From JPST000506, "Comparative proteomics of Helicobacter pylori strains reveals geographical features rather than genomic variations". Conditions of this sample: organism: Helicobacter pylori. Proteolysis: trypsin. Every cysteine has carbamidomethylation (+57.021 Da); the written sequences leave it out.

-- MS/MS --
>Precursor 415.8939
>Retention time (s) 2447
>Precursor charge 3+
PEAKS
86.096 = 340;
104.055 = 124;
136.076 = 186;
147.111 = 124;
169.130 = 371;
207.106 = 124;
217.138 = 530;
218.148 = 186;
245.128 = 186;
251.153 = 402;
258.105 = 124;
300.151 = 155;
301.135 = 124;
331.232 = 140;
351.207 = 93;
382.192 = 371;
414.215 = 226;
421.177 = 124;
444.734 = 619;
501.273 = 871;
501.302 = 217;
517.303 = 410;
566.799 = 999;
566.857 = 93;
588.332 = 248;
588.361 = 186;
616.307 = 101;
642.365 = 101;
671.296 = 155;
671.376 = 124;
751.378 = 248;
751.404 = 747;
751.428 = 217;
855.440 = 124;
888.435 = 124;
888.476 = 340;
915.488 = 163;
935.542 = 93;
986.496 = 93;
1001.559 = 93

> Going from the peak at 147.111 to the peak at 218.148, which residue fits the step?
The residue matching the gap of 71.037 is alanine (A), residue mass 71.037.

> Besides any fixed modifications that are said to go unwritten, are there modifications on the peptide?
No modification to report.

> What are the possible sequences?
{"LMLHYAGELAK": "99%"}

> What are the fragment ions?
566.799 → y10^2+
501.273 → y9^2+
751.404 → y7
444.734 → y8^2+
217.138 → a2
517.303 → y5
382.192 → MLH internal
86.096 → imm(L/I)
588.332 → y6
414.215 → LHY internal
136.076 → imm(Y)
245.128 → b2
218.148 → y2
331.232 → y3
147.111 → y1
104.055 → imm(M)
258.105 → AGE internal
1001.559 → y9

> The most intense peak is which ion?
m/z 566.799 is due to y10^2+, that is, the last 10 residues (MLHYAGELAK), charge 2+.

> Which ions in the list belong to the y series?
y1, y2, y3, y5, y6, y7, y8, y9 and y10.

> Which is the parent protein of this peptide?
Urease subunit alpha (ureA, P14916, Helicobacter pylori), residues 11 to 21.

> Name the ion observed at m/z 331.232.
You are looking at y3 at m/z 331.232, which corresponds to the last 3 residues (LAK), charge 1+.